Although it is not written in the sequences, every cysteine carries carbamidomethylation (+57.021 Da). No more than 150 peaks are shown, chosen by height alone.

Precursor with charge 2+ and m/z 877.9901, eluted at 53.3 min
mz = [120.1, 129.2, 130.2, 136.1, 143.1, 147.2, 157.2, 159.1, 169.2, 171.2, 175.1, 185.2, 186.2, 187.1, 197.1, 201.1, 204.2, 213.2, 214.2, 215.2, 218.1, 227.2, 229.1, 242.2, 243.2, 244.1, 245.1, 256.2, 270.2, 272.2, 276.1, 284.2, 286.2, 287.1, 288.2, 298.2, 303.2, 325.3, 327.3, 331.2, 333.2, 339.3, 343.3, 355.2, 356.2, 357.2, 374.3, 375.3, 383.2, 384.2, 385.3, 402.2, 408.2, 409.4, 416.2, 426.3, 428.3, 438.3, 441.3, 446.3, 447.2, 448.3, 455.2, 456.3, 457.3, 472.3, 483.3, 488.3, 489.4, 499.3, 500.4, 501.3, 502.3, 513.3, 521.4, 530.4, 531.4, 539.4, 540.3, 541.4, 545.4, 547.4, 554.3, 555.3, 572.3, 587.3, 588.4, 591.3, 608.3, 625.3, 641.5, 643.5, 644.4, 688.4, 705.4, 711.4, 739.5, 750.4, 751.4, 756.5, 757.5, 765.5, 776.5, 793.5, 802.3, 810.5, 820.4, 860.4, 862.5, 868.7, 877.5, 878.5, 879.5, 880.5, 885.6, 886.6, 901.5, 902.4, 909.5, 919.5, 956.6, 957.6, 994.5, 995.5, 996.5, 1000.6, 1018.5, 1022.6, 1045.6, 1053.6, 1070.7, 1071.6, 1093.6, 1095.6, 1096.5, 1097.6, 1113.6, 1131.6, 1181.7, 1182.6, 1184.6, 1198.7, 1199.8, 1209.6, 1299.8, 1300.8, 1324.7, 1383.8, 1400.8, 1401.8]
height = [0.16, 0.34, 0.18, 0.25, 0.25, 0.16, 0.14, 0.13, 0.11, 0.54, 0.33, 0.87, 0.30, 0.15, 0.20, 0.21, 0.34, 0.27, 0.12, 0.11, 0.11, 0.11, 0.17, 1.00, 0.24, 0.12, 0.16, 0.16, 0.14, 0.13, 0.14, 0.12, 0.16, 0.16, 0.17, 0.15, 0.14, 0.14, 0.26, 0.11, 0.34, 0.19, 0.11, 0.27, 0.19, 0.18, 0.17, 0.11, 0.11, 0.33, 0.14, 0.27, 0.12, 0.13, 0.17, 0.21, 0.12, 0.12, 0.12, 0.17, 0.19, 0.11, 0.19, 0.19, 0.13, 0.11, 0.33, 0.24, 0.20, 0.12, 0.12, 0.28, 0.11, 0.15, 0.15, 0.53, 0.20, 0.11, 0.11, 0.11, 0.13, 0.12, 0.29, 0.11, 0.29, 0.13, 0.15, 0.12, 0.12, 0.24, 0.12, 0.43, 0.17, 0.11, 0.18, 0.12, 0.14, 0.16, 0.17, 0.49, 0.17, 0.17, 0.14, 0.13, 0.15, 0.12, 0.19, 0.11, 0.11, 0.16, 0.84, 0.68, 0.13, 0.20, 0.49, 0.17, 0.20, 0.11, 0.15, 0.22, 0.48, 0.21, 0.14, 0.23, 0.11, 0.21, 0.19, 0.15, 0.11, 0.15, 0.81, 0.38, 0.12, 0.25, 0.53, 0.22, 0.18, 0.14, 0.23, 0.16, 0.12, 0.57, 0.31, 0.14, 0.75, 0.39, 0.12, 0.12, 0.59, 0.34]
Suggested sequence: VAALTTQNAELINQLR (99%)
Modifications: none
Elemental formula: C75H131N23O25
Precursor error: -1.7 ppm
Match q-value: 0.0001
Protein match: Uncharacterized protein (A0A913XKX3)
Species: Exaiptasia diaphana
Fragment matches: 175.1 y1 +R; 288.2 y2 +L; 416.2 y3 +Q; 530.4 y4 +N; 643.5 y5 +I; 756.5 y6 +L; 885.6 y7 +E; 956.6 y8 +A; 1070.7 y9 +N; 1198.7 y10 +Q; 1299.8 y11 +T; 1400.8 y12 +T; 171.2 b2 +VA; 242.2 b3 +A; 355.2 b4 +L; 456.3 b5 +T; 157.2 y1-H2O; 513.3 y4-NH3; 739.5 y6-NH3; 1181.7 y10-NH3; 1383.8 y12-NH3; 438.3 b5-H2O; 539.4 b6-H2O; 143.1 a2; 327.3 a4; 531.4 y4 M+1; 644.4 y5 M+1; 757.5 y6 M+1; 886.6 y7 M+1; 957.6 y8 M+1; 1071.6 y9 M+1; 1182.6 y10-NH3 M+1; 1199.8 y10 M+1; 1300.8 y11 M+1; 1401.8 y12 M+1

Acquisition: organism=Exaiptasia diaphana. Enzyme used for proteolysis: trypsin. The measurements used Orbitrap Fusion Lumos as the mass spectrometer and HCD for fragmentation. MS2 resolution: low (0.5 m/z tolerance).